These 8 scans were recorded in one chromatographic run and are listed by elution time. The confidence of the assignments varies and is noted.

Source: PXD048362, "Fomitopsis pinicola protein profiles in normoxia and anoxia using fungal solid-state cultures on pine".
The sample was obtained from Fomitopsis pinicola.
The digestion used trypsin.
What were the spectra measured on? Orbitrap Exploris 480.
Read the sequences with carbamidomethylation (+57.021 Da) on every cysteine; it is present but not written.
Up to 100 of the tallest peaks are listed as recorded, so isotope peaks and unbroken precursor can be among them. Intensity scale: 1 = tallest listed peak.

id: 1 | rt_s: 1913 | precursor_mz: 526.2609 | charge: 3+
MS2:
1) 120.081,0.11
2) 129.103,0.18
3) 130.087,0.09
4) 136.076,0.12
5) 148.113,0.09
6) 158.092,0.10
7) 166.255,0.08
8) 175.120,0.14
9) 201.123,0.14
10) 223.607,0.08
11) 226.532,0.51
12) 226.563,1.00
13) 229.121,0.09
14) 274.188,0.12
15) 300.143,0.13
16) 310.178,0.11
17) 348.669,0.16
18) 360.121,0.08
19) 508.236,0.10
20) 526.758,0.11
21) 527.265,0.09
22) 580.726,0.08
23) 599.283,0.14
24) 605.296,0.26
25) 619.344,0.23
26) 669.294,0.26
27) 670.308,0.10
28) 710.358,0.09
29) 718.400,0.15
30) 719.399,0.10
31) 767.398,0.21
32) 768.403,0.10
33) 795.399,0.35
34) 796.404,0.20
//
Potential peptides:
- SEREPPVIPM[Oxidation]DYK	probable
Theoretical neutral mass: 1575.7603 Da | Bond coverage: 5 of 12 | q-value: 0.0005
Annotated peaks: y1-H2O 129.103 | y1-NH3 130.087 | imm(Y) 136.076 | b5++ 300.143 | y2 310.178 | b6++ 348.669 | int(PM[Oxidation]D) 360.121 | b5 599.283 | y5-CH4SO 605.296 | y5 669.294 | b7 795.399 | b7 M+1 796.404

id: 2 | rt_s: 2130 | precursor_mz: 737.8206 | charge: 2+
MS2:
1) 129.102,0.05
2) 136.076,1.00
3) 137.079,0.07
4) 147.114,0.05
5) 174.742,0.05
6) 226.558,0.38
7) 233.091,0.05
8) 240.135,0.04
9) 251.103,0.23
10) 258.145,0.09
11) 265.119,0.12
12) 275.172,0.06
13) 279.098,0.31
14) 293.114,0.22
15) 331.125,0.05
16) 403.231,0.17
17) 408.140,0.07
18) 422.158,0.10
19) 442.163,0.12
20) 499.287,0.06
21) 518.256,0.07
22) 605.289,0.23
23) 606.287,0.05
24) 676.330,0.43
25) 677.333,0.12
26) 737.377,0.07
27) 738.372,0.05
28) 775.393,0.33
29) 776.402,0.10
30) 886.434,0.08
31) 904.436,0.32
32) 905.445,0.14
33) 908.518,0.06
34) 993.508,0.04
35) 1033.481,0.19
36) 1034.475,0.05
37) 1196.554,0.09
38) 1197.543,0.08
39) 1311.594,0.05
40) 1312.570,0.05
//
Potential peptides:
- YDYEEVASDGAQK	confident
Theoretical neutral mass: 1473.6260 Da | Bond coverage: 11 of 12 | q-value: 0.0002
Annotated peaks: y1-H2O 129.102 | imm(Y) 136.076 | imm(Y) M+1 137.079 | y1 147.114 | a2 251.103 | y2-NH3 258.145 | int(YE-CO) 265.119 | y2 275.172 | b2 279.098 | int(YE) 293.114 | int(ASDG) 331.125 | y4 403.231 | int(DYE) 408.140 | int(YEE) 422.158 | b3 442.163 | y5 518.256 | y6 605.289 | y7 676.330 | y7 M+1 677.333 | y8 775.393 | y8 M+1 776.402 | y9-H2O 886.434 | y9 904.436 | y9 M+1 905.445 | y10 1033.481 | y11 1196.554 | y12 1311.594

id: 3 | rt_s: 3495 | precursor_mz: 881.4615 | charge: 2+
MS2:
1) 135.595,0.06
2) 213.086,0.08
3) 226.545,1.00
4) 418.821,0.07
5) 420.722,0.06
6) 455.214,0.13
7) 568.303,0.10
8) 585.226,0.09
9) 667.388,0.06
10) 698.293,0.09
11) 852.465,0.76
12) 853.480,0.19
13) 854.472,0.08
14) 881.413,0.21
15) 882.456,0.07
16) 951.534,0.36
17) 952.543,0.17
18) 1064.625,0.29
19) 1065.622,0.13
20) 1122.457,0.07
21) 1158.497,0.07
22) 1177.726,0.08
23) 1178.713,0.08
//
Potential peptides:
- AGDPDELIVPALHGTTR	probable
Theoretical neutral mass: 1760.9057 Da | Bond coverage: 4 of 16 | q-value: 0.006
Annotated peaks: int(DP) 213.086 | int(PDEL) 455.214 | b6 585.226 | b7 698.293 | y8 852.465 | y9 951.534 | y9 M+1 952.543 | y10 1064.625 | y10 M+1 1065.622 | y11 1177.726

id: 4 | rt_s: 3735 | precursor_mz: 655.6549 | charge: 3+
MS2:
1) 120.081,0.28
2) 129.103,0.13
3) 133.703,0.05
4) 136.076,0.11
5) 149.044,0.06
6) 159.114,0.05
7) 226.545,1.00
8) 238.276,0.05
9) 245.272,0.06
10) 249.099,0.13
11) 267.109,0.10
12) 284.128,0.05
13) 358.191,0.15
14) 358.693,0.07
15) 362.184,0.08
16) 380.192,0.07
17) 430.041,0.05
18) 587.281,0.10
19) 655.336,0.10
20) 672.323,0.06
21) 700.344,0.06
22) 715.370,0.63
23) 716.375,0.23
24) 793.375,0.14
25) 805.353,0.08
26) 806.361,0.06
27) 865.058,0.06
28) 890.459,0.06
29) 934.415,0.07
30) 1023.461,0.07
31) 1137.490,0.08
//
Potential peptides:
- EHLYFDFANLPADREK	probable
Theoretical neutral mass: 1963.9428 Da | Bond coverage: 6 of 15 | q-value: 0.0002
Annotated peaks: imm(F) 120.081 | y1-H2O 129.103 | imm(Y) 136.076 | b2-H2O 249.099 | b2 267.109 | y6++ 358.191 | y6++ M+1 358.693 | b3-H2O 362.184 | b3 380.192 | b5-H2O 672.323 | y6 715.370 | y6 M+1 716.375 | y13++ 793.375 | b6 805.353 | b6 M+1 806.361 | b7-H2O 934.415 | b8 1023.461 | b9 1137.490

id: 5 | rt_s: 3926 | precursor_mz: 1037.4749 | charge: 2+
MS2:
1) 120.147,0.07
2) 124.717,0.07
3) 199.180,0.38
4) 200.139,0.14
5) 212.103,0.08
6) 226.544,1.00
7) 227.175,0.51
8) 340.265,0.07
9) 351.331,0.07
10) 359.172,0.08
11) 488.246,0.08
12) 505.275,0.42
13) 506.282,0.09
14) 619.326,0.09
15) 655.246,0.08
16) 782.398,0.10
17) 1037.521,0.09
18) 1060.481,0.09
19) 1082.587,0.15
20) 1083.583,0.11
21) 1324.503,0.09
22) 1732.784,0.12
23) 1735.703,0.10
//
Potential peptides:
- ILISDDNDQYDYNPNFK	probable
Theoretical neutral mass: 2072.9327 Da | Bond coverage: 6 of 16 | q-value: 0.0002
Annotated peaks: a2 199.180 | int(NP) 212.103 | b2 227.175 | b3 340.265 | int(PNF) 359.172 | y4-NH3 488.246 | y4 505.275 | y4 M+1 506.282 | y5 619.326 | y6 782.398 | y8 1060.481

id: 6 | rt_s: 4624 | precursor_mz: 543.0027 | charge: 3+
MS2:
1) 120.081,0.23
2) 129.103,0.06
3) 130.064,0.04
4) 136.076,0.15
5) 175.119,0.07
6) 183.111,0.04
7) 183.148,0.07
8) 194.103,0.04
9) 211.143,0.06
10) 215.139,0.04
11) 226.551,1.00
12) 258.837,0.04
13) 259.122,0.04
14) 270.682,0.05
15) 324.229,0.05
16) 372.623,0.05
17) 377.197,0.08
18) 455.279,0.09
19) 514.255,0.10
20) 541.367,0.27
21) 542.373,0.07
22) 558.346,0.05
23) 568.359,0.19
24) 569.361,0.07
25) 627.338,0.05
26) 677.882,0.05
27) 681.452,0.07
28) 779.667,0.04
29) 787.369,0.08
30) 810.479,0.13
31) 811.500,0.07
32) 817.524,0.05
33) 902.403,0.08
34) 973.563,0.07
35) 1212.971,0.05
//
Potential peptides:
- VRQAIIEYIPLLAK	probable
Theoretical neutral mass: 1625.9869 Da | Bond coverage: 6 of 13 | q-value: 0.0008
Annotated peaks: b2-NH3++ 120.081 | y1-H2O 129.103 | imm(Y) 136.076 | int(IPL) 324.229 | b4 455.279 | y5 541.367 | y5 M+1 542.373 | b5 568.359 | b5 M+1 569.361 | b6 681.452 | b7 810.479 | y7 817.524 | b8 973.563

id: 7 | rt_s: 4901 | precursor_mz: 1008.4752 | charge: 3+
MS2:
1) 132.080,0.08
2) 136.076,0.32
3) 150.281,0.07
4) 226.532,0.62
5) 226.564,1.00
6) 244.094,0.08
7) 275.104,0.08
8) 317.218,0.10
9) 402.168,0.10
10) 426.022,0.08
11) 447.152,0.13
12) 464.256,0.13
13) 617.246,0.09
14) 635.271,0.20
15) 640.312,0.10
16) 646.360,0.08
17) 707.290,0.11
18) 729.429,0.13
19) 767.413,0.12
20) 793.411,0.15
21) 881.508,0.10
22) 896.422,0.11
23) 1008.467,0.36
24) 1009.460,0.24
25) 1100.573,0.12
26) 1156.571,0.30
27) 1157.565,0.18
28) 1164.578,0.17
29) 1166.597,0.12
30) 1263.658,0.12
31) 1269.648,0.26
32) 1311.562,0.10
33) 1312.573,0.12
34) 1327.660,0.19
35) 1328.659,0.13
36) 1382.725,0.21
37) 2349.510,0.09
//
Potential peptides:
- YAYDHGIQTFDTANVYSNGLSEIM[Oxidation]LGK	probable
Theoretical neutral mass: 3022.4019 Da | Bond coverage: 7 of 26 | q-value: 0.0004
Annotated peaks: imm(Y) 136.076 | y3 317.218 | y4 464.256 | b6 707.290 | y7 793.411 | prec+++ 1008.467 | y11 1164.578 | y12-CH4SO 1263.658 | b11 1311.562 | b11 M+1 1312.573 | y12 1327.660 | y12 M+1 1328.659

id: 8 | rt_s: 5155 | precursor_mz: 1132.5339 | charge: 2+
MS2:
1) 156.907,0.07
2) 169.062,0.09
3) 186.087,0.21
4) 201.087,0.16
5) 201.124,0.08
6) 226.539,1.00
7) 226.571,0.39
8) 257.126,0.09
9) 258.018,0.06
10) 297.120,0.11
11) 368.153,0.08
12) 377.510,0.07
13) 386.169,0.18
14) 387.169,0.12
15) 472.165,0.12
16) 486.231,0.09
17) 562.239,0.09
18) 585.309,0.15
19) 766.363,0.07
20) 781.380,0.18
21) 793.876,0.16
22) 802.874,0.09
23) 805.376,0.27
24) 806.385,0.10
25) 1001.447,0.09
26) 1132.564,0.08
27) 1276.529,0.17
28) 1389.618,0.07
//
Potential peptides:
- VGVM[Oxidation]TVSDPGDSDLLTVAEGQAS	possible
Annotated peaks: int(GQA) 257.126 | int(AEGQ) 386.169 | int(PGDSD) 472.165 | b5-H2O 486.231 | y6 562.239 | b6-H2O 585.309 | b8 805.376 | b8 M+1 806.385 | b13 1276.529 | b14 1389.618